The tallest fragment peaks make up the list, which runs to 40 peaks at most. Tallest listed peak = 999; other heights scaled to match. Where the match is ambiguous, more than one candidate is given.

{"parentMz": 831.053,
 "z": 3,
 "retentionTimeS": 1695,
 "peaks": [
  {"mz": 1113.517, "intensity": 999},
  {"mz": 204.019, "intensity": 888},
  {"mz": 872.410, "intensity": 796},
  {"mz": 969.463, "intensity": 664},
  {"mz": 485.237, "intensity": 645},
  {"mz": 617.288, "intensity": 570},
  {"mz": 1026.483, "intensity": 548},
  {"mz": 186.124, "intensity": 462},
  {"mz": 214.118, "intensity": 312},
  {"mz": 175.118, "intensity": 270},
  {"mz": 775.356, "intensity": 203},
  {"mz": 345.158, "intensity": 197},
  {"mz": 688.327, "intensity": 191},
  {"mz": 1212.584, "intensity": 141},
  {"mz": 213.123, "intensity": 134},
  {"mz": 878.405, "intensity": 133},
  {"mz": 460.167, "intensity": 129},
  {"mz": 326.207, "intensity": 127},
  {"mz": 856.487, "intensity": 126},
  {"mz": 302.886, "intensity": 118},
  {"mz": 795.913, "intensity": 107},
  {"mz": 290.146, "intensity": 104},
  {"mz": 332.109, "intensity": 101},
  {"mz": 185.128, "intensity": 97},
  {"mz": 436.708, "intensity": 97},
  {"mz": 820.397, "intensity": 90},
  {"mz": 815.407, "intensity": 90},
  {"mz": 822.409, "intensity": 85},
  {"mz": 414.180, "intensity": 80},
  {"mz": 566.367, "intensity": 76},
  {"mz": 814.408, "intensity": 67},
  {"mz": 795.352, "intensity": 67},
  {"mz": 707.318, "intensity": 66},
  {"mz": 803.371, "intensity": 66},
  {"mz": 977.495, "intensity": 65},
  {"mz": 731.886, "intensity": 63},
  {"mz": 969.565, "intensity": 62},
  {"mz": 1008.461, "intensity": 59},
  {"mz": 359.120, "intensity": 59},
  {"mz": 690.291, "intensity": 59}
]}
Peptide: NVMSAFGLTDDQVSGPPSAPTEDR
Confidence: secure, 99%
Modified residues: none
Elemental formula: C104H163N29O40S
Source protein: TFG protein (Tfg, Q9Z1A1)
Residues: 181-204
Protein's organism: Mus musculus
Neutral mass: 2490.137 Da
Order not shown by the fragments: N1-V2, S4-G7, T9-Q12, P20-E22
Annotation:
m/z 1113.517: y11
m/z 872.410: y8
m/z 969.463: y9
m/z 485.237: y9++
m/z 617.288: y5
m/z 1026.483: y10
m/z 186.124: a2
m/z 214.118: b2
m/z 175.118: y1
m/z 775.356: y7
m/z 345.158: b3
m/z 688.327: y6
m/z 1212.584: y12
m/z 460.167: int TDDQ
m/z 290.146: y2
m/z 332.109: int TDD
m/z 436.708: y8++
m/z 820.397: b8
m/z 414.180: b4-H2O
m/z 707.318: b7
m/z 803.371: b8-NH3
m/z 359.120: int DDQ
m/z 690.291: b7-NH3

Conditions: Organism: Mus musculus. Sample conditions: treatment: IgG control pull-down. The peptides result from digestion with trypsin. Instrument: Q Exactive (fragmentation by HCD).